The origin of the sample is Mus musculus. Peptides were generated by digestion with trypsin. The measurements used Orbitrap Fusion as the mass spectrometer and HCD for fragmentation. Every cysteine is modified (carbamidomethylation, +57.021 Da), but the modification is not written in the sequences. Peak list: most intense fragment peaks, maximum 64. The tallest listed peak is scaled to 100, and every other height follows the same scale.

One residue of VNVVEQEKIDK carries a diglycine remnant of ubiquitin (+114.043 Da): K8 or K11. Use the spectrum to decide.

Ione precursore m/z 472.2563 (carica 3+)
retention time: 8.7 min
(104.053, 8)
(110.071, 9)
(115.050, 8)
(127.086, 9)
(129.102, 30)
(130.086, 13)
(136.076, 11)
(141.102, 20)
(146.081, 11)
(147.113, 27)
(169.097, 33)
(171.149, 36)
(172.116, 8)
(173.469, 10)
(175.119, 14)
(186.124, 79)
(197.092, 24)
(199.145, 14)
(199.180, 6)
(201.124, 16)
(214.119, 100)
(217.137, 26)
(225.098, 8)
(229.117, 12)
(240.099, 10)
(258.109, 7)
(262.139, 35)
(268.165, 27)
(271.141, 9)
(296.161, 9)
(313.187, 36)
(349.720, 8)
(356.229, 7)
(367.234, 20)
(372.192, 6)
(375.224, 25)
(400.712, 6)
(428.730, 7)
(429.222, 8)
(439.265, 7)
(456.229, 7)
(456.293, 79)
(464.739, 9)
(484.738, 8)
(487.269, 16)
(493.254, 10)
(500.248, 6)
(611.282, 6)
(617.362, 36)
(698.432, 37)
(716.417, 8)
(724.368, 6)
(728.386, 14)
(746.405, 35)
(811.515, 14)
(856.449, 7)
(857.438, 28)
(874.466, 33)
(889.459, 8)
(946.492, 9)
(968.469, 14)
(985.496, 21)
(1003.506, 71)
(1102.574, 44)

With the modification on K8 there is a fit to y1 at 147.113, y2 at 262.139 and y3 at 375.224; with it on K11 there is not. The modified residue is K8: VNVVEQEK(+114.04)IDK.

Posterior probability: 99%
Fragment matches:
y1-18: 129.102
y1-17: 130.086
y1: 147.113
int(VV-28): 171.149
a2: 186.124
b2-17: 197.092
int(VV): 199.145
int(VE-28): 201.124
b2: 214.119
int(VE): 229.117
int(EQ-18): 240.099
int(EQ): 258.109
y2: 262.139
b3-17: 296.161
b3: 313.187
int(K(+114.04)I): 356.229
y3: 375.224
y6-18^2: 428.730
y6-17^2: 429.222
y7-18^2: 493.254
int(QEK(+114.04)): 500.248
y4: 617.362
y5: 746.405
y6-18: 856.449
y6-17: 857.438
y6: 874.466
y7-18: 985.496
y7: 1003.506
y8: 1102.574